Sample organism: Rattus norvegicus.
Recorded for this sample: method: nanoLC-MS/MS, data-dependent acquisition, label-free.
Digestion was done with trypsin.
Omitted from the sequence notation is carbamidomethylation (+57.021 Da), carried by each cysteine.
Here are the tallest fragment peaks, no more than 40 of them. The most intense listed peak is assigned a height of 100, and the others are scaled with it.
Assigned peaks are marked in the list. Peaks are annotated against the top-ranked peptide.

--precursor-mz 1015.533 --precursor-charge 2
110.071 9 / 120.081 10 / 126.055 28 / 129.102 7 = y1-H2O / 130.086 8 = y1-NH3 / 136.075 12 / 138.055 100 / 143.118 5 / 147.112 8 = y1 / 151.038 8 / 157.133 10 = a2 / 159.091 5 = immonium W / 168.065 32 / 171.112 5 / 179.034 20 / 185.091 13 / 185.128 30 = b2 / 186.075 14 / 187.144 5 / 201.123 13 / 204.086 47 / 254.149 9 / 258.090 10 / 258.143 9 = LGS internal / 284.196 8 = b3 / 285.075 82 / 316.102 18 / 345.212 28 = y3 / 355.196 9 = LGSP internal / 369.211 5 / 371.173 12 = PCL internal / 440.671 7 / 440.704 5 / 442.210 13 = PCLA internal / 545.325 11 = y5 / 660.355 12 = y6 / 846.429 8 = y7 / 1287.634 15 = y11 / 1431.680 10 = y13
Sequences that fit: {"LAVTTLGSPCLAWDSLPTK": "confident"}
Intensity explained: 31% | Cleavages seen: 9 of 18 | Source protein: Prothrombin (F2, P18292) | Residues: 227-245